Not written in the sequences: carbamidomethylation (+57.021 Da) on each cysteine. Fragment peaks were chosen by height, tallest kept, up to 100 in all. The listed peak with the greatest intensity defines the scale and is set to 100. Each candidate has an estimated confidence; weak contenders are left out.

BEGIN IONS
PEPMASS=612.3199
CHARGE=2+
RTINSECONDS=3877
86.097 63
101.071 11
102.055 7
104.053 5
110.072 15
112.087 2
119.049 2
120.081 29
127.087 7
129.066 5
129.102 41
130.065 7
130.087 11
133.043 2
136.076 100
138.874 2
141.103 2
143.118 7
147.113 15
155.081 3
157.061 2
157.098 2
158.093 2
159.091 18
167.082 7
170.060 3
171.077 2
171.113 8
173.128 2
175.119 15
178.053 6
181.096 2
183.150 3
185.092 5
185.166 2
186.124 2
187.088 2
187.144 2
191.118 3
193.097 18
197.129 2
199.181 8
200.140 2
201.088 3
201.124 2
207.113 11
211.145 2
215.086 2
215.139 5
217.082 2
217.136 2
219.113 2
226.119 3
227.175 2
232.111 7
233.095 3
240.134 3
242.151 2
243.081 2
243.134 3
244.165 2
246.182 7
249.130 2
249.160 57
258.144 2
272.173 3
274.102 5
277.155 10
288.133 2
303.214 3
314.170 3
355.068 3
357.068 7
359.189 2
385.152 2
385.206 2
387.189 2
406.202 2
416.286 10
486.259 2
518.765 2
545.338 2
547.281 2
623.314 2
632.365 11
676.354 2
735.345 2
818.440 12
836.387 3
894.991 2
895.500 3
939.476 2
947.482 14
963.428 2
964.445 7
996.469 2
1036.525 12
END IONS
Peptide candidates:
- YLEWSEGIVK [99%]
PTMs: none
Molecular formula: C58H86N12O17
Cleavages seen: 6 of 9
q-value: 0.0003
Protein match: GDP-fucose protein O-fucosyltransferase 1 (DPMN_165143, A0A9D4IW36)
Position in protein: 202-211
Protein's organism: Dreissena polymorpha
Residues whose order the peaks leave open: Y1-L2, S5-E6, G7-I8
Explained peaks:
| m/z | ion |
|---|---|
| 86.097 | Imm-L/I |
| 102.055 | Imm-E |
| 129.102 | y(1)-H2O |
| 130.087 | y(1)-NH3 |
| 136.076 | Imm-Y |
| 143.118 | internal-GI-CO |
| 147.113 | y(1) |
| 159.091 | Imm-W |
| 171.113 | internal-GI |
| 215.139 | internal-LE-CO |
| 217.082 | internal-SE |
| 243.134 | internal-LE |
| 246.182 | y(2) |
| 249.160 | a(2) |
| 274.102 | internal-SEG |
| 277.155 | b(2) |
| 387.189 | internal-SEGI |
| 406.202 | b(3) |
| 416.286 | y(4) |
| 632.365 | y(6) |
| 818.440 | y(7) |
| 947.482 | y(8) |

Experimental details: Sample origin: Dreissena polymorpha. Enzyme used for proteolysis: trypsin. The instrument used was Q Exactive HF.